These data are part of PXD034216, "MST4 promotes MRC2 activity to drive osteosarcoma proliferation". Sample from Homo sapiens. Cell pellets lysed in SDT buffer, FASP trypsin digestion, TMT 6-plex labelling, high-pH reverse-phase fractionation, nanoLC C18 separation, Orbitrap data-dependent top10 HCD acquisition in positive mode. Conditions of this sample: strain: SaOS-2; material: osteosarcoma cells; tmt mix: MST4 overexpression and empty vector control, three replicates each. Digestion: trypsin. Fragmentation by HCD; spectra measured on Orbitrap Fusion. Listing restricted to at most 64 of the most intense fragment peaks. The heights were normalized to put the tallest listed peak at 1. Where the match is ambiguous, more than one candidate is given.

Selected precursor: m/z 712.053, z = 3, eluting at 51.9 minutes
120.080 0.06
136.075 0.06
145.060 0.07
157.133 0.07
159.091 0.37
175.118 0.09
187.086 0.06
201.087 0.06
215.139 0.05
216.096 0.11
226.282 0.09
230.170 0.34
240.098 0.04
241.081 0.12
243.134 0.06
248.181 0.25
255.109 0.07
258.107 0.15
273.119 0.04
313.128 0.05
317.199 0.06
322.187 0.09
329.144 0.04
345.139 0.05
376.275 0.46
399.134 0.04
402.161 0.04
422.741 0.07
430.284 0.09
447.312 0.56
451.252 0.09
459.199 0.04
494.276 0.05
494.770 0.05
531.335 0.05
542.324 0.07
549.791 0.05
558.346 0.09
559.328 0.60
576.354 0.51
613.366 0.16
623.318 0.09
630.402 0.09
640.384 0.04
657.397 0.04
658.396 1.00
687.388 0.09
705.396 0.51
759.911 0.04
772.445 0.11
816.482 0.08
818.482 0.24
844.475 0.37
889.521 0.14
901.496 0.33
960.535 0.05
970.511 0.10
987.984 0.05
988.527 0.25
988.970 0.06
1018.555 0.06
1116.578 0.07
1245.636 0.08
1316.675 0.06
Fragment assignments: 145.060: internal-GS; 159.091: W immonium; 201.087: internal-EA; 215.139: internal-LE-CO; 216.096: internal-SQ; 230.170: cleaved tag; 240.098: internal-QE-H2O; 243.134: internal-LE; 255.109: internal-GSQ-H2O; 258.107: internal-QE; 273.119: internal-GSQ; 317.199: b1; 329.144: internal-QEA; 345.139: internal-SQE; 376.275: y1; 402.161: internal-GSQE; 430.284: b2; 447.312: y2; 459.199: internal-WGSQ; 531.335: a3; 558.346: y3-H2O; 559.328: b3; 576.354: y3; 630.402: a4; 640.384: b4-H2O; 658.396: b4; 687.388: y4-H2O; 705.396: y4; 816.482: a5; 818.482: y5; 844.475: b5; 889.521: y6; 901.496: b6; 960.535: a7; 970.511: b7-H2O; 988.527: b7; 1018.555: y7; 1116.578: b8; 1245.636: b9; 1316.675: b10
ID: [+229.1629]-SLEVWGSQEALEEAK[+229.1629] 0.99
Modified residues: a TMT 6/10/11-plex tag on the N-terminus and a TMT 6/10/11-plex tag on K15
Formula: C89[13C]8H154N20[15N]2O31
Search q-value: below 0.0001
Protein: DNA repair protein complementing XP-A cells (XPA, P23025)
Location: 190-204
Protein's organism: Homo sapiens
Order not shown by the fragments: none